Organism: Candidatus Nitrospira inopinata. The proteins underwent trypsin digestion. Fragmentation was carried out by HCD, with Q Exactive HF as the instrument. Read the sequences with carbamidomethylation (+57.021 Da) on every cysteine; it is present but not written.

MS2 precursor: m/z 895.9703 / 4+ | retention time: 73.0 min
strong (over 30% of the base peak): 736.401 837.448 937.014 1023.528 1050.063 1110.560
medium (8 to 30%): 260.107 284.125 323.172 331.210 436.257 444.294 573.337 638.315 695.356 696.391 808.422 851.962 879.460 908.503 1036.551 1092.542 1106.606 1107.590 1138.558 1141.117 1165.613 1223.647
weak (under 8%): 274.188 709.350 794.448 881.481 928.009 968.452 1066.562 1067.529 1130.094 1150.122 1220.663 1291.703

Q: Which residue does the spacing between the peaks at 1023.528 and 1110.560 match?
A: The match is serine (S): gap 87.032, residue mass 87.032.

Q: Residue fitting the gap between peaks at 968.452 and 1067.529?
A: Measured gap 99.077 versus residue mass 99.068: a match to valine (V).

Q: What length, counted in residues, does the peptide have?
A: 34 amino acid residues.

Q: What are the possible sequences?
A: GMAPPQISDAVALATARPVDLGPELSWTYELGVR (0.99)

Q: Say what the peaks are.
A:
837.448  y7
1110.560  y9
736.401  y6
1023.528  y8
444.294  y4
331.210  y3
573.337  y5
1223.647  y10
695.356  b7
436.257  int PPQI
323.172  int PPQ
260.107  b3
284.125  int GPE
638.315  int PPQISD
1165.613  y21(2+)
1092.542  y9-18
1138.558  b12
1130.094  y20(2+)
1067.529  b11
1066.562  b22(2+)
274.188  y2
968.452  b10

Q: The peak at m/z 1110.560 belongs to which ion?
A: Ion: y9. m/z: 1110.560. Corresponds to the last 9 residues (SWTYELGVR), charge 1+.

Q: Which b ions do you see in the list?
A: b3, b7, b10, b11, b12 and b22.